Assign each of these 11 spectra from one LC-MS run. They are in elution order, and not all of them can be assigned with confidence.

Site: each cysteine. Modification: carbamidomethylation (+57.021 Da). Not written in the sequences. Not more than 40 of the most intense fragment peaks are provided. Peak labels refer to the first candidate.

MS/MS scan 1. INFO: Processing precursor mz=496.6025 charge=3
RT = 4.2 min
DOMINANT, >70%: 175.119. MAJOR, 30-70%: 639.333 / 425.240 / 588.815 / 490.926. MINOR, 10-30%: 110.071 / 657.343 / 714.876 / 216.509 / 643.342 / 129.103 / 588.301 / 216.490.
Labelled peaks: 175.12 y1 | 639.33 y6 | 588.30 y11^2 | 425.24 b7^2 | 588.82 b11^2 | 657.34 b12^2 | 490.93 p-NH3^3 | 110.07 immonium H
Rank 1: RRPPVQDGAAQHR
Confidence in the match: 0.85
PTMs: none | Theoretical neutral mass: 1486.7865 Da | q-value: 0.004 | Species: Frankia alni | Measured neutral mass: 1486.786 Da | Order taken from the database: P3-D7, G8-Q11

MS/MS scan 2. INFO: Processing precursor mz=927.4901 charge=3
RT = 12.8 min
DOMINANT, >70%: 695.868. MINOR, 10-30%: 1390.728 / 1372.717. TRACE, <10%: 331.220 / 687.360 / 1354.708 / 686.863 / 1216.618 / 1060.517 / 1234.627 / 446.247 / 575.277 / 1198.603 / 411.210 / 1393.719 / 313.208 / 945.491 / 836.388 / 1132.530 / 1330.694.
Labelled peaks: nothing assigned
Rank 1: no confident match
Measured neutral mass: 2779.448 Da

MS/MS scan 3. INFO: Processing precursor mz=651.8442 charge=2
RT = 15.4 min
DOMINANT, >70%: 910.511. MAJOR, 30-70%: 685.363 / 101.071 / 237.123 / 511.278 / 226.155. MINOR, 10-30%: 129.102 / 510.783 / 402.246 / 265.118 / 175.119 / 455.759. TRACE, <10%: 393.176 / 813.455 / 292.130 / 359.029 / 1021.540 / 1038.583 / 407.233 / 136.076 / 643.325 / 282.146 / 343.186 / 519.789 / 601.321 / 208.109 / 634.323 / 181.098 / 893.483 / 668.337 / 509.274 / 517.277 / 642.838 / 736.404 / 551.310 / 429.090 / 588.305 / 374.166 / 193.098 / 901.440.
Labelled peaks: 175.12 y1 | 910.51 y8 | 455.76 y8^2 | 1038.58 y9 | 519.79 y9^2 | 601.32 y10^2 | 265.12 b2 | 393.18 b3 | 893.48 y8-NH3 | 1021.54 y9-NH3 | 510.78 y9-H2O^2 | 511.28 y9-NH3^2 | 668.34 b5-H2O | 237.12 a2 | 642.84 p-H2O^2 | 643.33 p-NH3^2 | 292.13 YQ internal | 101.07 immonium Q | 136.08 immonium Y
Rank 1: TYQHRGGRTAR
Confidence in the match: 0.65
Measured neutral mass: 1301.674 Da

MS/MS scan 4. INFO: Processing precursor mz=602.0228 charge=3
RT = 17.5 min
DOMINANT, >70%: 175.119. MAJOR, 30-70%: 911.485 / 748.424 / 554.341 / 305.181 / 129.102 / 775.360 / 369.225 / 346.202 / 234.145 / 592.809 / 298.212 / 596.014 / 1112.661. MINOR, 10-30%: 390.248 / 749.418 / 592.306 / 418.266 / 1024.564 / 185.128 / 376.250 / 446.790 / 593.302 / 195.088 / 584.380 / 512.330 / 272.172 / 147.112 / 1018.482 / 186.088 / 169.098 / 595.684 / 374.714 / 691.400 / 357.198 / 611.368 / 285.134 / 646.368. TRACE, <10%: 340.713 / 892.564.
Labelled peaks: nothing assigned
Rank 1: not identified
Measured neutral mass: 1803.047 Da

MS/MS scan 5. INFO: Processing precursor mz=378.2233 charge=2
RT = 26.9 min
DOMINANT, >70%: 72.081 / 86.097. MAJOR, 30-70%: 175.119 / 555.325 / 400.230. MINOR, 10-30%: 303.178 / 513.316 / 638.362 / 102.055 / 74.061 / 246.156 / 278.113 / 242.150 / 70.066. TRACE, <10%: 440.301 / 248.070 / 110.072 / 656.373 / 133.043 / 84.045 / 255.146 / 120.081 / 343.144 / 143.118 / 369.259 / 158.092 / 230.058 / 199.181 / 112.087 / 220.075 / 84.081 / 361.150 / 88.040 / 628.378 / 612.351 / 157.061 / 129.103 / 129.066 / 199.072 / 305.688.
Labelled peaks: nothing assigned
Rank 1: no reliable match
Measured neutral mass: 754.432 Da

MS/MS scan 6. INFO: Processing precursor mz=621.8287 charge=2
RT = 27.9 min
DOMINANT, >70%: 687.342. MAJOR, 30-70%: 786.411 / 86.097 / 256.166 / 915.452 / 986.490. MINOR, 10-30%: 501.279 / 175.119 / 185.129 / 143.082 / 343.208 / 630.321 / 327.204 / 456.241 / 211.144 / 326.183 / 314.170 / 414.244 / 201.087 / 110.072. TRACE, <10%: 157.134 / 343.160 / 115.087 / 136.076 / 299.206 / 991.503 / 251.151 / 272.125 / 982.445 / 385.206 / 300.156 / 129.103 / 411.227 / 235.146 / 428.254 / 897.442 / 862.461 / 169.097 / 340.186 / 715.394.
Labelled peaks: 175.12 y1 | 343.21 y3 | 414.24 y4 | 501.28 y5 | 630.32 y6 | 687.34 y7 | 786.41 y8 | 915.45 y9 | 986.49 y10 | 143.08 b2 | 256.17 b3 | 327.20 b4 | 456.24 b5 | 326.18 y3-NH3 | 897.44 y9-H2O | 115.09 a2 | 299.21 a4 | 157.13 AL-CO internal | 169.10 AP internal | 185.13 AL internal | 201.09 AE internal | 300.16 AEV internal | 314.17 LAE internal | 385.21 ALAE internal | 86.10 immonium L/I
Rank 1: AALAEVGESAPAR selected as M+1
Confidence in the match: 0.90
PTMs: none | Theoretical neutral mass: 1240.6412 Da | Measured neutral mass: 1241.643 Da (M+1 peak) | Order taken from the database: P11-A12

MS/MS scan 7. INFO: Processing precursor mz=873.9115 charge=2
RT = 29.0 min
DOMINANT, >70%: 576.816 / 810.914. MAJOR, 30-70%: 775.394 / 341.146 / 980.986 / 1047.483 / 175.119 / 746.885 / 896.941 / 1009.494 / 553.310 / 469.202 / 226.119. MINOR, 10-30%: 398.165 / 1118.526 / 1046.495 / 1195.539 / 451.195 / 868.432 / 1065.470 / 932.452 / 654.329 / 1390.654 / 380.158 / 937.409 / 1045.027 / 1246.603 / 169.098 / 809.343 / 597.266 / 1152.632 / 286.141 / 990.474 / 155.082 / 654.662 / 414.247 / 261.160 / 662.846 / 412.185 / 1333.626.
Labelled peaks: nothing assigned
Rank 1: unknown
Measured neutral mass: 1745.808 Da

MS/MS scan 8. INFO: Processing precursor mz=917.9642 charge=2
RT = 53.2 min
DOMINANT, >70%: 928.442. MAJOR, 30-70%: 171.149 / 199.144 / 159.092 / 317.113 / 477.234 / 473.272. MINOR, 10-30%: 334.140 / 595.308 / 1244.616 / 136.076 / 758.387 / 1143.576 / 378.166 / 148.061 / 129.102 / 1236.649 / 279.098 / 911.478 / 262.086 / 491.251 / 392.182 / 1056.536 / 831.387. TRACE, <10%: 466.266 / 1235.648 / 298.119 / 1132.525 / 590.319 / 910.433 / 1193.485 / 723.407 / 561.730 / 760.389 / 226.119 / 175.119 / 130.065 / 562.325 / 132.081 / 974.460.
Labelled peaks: nothing assigned
Rank 1: no confident match
Measured neutral mass: 1833.914 Da
Several fragments fit a peptide of similar m/z: NM[+15.9949]ITGAAQM[+15.9949]DGAILVVSATDGPMPQTK/3 at m/z 917.11, with 262.09 b2 | 473.27 y4 | 758.39 y7 | 974.46 y9 | 1132.53 y11 | 1193.49 b12

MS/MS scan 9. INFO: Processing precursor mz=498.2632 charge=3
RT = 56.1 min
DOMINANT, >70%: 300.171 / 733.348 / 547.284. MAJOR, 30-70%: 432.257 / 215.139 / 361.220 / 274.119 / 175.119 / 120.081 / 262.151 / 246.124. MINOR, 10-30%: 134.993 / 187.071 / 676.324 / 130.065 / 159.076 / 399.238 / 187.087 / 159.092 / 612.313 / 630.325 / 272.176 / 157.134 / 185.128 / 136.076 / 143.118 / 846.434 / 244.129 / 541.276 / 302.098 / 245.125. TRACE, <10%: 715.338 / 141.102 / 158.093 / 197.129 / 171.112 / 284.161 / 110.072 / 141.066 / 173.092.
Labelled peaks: nothing assigned
Rank 1: no confident match
Measured neutral mass: 1491.768 Da

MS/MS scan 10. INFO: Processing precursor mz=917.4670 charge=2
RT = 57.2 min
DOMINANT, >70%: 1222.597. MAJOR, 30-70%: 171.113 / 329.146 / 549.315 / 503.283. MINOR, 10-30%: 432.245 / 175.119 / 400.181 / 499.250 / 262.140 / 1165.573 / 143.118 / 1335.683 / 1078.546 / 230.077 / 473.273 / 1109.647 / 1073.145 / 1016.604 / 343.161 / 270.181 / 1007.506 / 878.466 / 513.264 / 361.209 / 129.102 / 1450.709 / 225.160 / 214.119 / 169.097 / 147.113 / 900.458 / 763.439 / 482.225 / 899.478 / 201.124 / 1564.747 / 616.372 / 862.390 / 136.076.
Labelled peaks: nothing assigned
Rank 1: no confident match
Measured neutral mass: 1832.919 Da

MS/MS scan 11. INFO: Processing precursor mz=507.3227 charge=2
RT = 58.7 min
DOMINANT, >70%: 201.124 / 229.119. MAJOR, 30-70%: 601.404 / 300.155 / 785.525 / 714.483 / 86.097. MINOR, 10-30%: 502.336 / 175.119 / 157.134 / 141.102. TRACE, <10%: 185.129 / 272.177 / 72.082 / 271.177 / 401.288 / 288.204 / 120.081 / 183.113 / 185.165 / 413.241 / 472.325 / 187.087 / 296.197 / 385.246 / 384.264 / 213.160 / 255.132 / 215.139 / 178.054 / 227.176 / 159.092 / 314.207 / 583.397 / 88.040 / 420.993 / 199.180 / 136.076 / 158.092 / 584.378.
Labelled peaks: nothing assigned
Rank 1: no confident match
Measured neutral mass: 1012.631 Da

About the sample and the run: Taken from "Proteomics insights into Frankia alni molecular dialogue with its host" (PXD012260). The specimen is from Frankia alni ACN14a. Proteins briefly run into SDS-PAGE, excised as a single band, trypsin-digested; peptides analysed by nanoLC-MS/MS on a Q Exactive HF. Recorded for this sample: strain: ACN14a. Peptides were produced with trypsin as the protease.